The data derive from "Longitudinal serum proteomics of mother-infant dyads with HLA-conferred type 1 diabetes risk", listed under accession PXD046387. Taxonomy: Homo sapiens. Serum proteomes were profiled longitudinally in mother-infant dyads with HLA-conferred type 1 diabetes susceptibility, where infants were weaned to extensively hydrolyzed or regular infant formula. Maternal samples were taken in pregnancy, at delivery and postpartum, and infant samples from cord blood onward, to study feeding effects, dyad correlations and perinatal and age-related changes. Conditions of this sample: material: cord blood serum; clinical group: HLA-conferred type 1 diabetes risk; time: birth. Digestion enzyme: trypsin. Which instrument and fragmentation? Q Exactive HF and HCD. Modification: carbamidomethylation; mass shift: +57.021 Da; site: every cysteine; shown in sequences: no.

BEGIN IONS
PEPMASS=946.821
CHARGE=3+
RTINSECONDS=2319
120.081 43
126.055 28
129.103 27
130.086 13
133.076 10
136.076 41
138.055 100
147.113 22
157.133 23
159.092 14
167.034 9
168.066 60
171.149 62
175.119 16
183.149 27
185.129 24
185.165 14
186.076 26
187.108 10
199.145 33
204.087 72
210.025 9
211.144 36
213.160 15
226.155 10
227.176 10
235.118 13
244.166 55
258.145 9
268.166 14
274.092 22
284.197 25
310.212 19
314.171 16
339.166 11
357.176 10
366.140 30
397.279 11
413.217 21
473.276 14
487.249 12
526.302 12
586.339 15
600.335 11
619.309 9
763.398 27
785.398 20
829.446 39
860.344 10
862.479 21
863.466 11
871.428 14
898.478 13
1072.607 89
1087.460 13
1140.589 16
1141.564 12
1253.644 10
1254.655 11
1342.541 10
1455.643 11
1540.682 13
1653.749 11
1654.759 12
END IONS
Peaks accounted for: 147.113 y1 +K, 244.166 y2 +P, 487.249 y4 +QD, 600.335 y5 +I, 763.398 y6 +Y, 862.479 y7 +V, 1072.607 y9 +PL, 199.145 b2 +VV, 314.171 b3 +S(fo), 1087.460 b9, 1540.682 b13, 1653.749 b14 +L, 129.103 y1-H2O, 130.086 y1-NH3, 226.155 y2-H2O, 171.149 a2, 310.212 internal PLV, 339.166 internal LNE-H2O, 357.176 internal LNE, 473.276 internal PLVY, 120.081 imm F, 136.076 imm Y, 1654.759 b14 M+1
Putative peptide: VVS(fo)MDENFHPLNELIPLVYIQDPK, probability 65%; (fo)-VVSMDENFHPLNELIPLVYIQDPK, probability 15%
The doubt is over which residue is modified.
Measured neutral mass: 2837.441 Da